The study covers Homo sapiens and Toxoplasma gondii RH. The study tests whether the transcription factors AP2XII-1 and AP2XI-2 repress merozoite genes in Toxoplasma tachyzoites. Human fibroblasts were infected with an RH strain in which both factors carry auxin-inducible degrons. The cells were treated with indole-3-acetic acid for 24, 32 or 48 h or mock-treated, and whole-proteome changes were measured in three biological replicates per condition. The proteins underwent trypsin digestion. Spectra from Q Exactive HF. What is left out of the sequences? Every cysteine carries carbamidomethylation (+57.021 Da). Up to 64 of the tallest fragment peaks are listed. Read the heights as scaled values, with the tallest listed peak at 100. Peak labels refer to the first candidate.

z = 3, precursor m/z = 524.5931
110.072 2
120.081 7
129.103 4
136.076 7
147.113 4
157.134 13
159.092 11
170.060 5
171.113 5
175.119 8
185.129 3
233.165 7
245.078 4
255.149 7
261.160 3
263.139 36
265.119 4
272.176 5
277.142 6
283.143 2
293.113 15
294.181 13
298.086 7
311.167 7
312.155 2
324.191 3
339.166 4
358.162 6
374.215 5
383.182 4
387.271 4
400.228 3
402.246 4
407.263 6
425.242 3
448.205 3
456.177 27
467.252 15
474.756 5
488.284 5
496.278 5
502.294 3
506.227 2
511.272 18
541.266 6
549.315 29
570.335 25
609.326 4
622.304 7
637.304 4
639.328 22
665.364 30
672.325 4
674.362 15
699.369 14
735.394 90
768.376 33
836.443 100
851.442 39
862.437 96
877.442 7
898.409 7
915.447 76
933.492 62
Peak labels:
ion	m/z
y1	175.119
y3	374.215
y4	511.272
y5	639.328
y6	768.376
y7	915.447
y5-NH3	622.304
y7-NH3	898.409
a2	272.176
LDE internal	358.162
imm H	110.072
imm F	120.081
imm W	159.092
Sequence: WLDELFEQHQAR
P(correct): 0.99
Formula: C71H102N20O21 | Precursor error: +2.9 ppm | Share of listed intensity explained: 21% | Neutral mass: 1570.757 Da | Order taken from the database: W1-L5, Q10-A11
Likely interfering peptide: IPTWFLNR (2+, m/z 523.79): y3 402.246, y4 549.315, y5 735.394, y6 836.443, y7 933.492